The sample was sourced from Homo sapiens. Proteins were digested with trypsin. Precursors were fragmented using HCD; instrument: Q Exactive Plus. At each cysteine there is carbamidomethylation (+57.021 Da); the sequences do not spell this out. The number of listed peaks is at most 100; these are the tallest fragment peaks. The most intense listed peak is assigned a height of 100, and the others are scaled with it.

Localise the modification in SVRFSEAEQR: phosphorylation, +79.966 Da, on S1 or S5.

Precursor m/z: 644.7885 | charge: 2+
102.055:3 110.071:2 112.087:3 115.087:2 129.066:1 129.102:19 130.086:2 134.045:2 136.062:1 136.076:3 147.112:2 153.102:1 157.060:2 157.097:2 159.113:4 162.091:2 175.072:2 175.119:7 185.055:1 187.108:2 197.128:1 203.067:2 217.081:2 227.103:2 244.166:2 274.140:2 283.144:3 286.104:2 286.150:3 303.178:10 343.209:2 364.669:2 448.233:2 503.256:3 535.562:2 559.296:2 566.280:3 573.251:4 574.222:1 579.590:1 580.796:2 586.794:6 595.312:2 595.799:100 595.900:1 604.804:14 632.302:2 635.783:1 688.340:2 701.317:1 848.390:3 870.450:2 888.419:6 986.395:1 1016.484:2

S5, not S1, is consistent with b2 at 187.108 and b3 at 343.209. Modification site S5, peptide SVRFS[Phospho]EAEQR.

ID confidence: high
What each peak is: 175.12: y1 | 303.18: y2 | 503.26: y4 | 632.30: y5 | 187.11: b2 | 343.21: b3 | 986.40: b8 | 286.15: y2-17 | 701.32: y6-98 | 848.39: y7-98 | 559.30: b5-98 | 688.34: b6-98 | 888.42: b8-98 | 1016.48: b9-98 | 159.11: a2 | 595.80: prec-98^2 | 635.78: prec-18^2 | 102.06: E immonium | 112.09: R-17 immonium